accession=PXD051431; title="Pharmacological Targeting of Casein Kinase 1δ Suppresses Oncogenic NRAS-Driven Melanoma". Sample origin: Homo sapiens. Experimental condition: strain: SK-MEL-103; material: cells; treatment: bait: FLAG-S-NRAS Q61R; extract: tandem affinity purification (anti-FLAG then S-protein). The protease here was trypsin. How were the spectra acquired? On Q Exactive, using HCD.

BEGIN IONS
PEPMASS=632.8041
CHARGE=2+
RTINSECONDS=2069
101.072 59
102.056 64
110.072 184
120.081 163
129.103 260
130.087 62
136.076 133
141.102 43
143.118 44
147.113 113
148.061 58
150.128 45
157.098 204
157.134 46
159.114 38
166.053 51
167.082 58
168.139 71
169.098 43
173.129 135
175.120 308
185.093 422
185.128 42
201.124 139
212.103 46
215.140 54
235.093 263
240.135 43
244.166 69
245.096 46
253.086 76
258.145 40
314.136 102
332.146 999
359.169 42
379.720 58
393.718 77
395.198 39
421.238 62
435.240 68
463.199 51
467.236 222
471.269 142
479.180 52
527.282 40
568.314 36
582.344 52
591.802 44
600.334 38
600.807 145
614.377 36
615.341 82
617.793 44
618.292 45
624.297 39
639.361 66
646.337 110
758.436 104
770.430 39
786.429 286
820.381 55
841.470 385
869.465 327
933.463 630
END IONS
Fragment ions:
  148.061 y(1) +E
  235.093 y(2) +S
  332.146 y(3) +P
  479.180 y(4) +M[Oxidation]
  201.124 b(2) +IS
  471.269 b(4) +NR
  639.361 b(6) +PA
  786.429 b(7) +F
  393.718 b(7)^2+
  933.463 b(8) +M[Oxidation]
  467.236 b(8)^2+
  314.136 y(3)-H2O
  869.465 b(8)-CH4SO
  173.129 a(2)
  758.436 a(7)
  600.807 prec-CH4SO^2+
  624.297 prec-NH3^2+
  141.102 int. PA-CO
  157.098 int. PS-CO
  167.082 int. PS-H2O
  169.098 int. PA
  185.093 int. PS
  245.096 int. M[Oxidation]P
  463.199 int. PAFM[Oxidation]
  102.056 imm E
  120.081 imm F
Ranked matches:
- ISNRPAFM[Oxidation]PSE (uncertain)
- LSNRPAFM[Oxidation]PSE (uncertain)
Observed mass: 1263.594 Da